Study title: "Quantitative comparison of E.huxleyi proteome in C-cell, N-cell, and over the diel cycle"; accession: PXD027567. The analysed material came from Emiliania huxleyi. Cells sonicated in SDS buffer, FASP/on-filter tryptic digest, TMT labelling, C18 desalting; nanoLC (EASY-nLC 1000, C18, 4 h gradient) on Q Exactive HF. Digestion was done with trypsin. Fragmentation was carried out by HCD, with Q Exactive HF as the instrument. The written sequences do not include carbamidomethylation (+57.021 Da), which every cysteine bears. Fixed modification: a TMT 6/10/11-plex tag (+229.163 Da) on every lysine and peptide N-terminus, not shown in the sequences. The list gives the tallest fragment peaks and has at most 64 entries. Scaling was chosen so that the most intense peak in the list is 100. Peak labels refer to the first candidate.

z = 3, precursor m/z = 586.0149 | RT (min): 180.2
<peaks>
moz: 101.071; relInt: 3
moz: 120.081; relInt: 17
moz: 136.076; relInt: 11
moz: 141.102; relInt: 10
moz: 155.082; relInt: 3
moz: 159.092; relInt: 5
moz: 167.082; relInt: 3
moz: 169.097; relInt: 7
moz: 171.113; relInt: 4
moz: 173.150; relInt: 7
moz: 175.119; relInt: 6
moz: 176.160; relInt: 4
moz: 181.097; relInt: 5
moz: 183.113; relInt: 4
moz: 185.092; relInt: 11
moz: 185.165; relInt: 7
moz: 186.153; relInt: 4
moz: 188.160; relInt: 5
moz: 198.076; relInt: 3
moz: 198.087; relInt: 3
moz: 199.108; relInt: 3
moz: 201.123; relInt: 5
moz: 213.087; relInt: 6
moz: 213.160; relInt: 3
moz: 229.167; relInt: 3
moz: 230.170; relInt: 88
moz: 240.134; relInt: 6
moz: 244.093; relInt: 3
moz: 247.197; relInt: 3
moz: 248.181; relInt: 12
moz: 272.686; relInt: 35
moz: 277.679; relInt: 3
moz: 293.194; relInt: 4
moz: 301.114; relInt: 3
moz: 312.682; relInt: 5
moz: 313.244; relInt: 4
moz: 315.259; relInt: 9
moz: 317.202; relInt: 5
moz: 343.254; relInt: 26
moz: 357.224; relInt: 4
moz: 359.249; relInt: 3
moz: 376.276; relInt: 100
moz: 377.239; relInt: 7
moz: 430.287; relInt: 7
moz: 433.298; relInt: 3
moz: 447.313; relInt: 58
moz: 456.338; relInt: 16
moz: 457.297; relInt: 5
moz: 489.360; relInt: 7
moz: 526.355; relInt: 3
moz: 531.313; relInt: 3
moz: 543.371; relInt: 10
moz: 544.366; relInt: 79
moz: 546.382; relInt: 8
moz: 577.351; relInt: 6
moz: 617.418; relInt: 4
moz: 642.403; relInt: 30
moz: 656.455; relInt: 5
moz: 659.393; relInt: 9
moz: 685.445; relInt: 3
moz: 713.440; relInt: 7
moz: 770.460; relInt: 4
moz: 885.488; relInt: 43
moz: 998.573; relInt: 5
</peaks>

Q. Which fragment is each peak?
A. 376.276 -> y1 | 230.170 -> intact tag | 544.366 -> y3 | 447.313 -> y2 | 885.488 -> b7 | 272.686 -> y3 2+ | 642.403 -> b4 | 343.254 -> b1 | 456.338 -> b2 | 185.092 -> internal DP-CO | 141.102 -> internal PA-CO | 315.259 -> a1 | 659.393 -> y4 | 430.287 -> y2-NH3 | 185.165 -> internal LV-CO | 169.097 -> internal PA | 713.440 -> b5 | 213.087 -> internal DP | 998.573 -> b8 | 770.460 -> b6 | 244.093 -> internal AGD | 526.355 -> y3-H2O | 301.114 -> internal GAGD | 359.249 -> y1-NH3 | 685.445 -> a5 | 213.160 -> internal LV

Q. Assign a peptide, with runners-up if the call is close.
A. LLEGAGDLVDPAK (99%)

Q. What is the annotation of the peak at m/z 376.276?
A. m/z: 376.276 | Ion: y1 | Description: the last residue (K), charge 1+

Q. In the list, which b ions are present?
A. b1, b2, b4, b5, b6, b7 and b8.